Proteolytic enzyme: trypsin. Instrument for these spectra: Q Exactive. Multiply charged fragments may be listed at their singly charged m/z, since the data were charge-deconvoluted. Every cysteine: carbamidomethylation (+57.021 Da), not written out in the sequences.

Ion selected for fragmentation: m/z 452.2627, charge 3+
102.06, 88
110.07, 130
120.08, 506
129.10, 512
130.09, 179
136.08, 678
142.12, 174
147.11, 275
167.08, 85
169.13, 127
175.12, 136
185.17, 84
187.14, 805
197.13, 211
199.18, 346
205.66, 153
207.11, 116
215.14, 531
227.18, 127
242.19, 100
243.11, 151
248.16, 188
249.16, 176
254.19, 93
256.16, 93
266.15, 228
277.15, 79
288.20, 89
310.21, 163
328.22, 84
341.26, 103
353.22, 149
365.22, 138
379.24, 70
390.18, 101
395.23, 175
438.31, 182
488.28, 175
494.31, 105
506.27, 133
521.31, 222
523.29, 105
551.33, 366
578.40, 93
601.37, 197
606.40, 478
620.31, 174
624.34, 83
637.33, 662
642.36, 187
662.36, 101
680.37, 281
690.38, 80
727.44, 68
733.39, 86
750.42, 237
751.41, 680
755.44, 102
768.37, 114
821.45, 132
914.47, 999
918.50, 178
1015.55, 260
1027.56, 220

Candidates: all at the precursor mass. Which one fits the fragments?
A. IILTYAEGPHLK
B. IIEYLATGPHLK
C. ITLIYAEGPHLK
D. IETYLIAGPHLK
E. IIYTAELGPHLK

ITLIYAEGPHLK, listed as C.

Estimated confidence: confident
Explained peaks: {"y8": 914.47, "a2": 187.14, "y7": 751.41, "immonium Y": 136.08, "b2": 215.14, "y1-H2O": 129.10, "y5": 551.33, "int LI-CO": 199.18, "y6": 680.37, "y1": 147.11, "y9": 1027.56, "b2-H2O": 197.13, "y1-NH3": 130.09, "int IY-CO": 249.16, "b3-H2O": 310.21, "immonium H": 110.07, "int LI": 227.18, "y4": 494.31, "y6-H2O": 662.36, "y2-H2O": 242.19, "immonium E": 102.06, "b3": 328.22, "int IY": 277.15}